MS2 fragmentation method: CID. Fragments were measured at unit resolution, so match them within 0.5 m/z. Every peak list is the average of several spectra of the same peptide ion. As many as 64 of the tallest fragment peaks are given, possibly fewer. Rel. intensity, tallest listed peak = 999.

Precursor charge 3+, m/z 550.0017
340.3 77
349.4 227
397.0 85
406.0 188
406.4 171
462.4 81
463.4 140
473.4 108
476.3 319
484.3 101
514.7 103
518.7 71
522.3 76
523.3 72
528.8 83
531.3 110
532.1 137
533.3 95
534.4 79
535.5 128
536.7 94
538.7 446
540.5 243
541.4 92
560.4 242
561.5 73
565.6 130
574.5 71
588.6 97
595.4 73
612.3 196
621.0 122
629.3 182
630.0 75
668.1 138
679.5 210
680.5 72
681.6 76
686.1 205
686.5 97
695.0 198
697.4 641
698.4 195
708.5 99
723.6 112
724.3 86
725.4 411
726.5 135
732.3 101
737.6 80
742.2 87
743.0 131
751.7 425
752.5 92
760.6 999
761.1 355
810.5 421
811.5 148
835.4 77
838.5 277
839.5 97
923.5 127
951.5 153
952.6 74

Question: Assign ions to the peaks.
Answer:
473.4	y4
560.4	y5 +S
697.4	y6 +H
810.5	y7 +L
406.0	y7^2+
923.5	y8 +I
462.4	y8^2+
518.7	y9^2+ +I
668.1	y12^2+ +AVQ
760.6	y14^2+ +GQ
484.3	b5
612.3	b6 +Q
725.4	b7 +I
838.5	b8 +I
951.5	b9 +L
476.3	b9^2+
588.6	b11^2+ +HS
695.0	b13^2+ +VN
751.7	b14^2+ +L
595.4	b6-NH3
561.5	y5 isotope
698.4	y6 isotope
726.5	b7 isotope
811.5	y7 isotope
839.5	b8 isotope
952.6	b9 isotope

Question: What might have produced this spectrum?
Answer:
#1 KGQAVQIILHSVNLK, probability 99%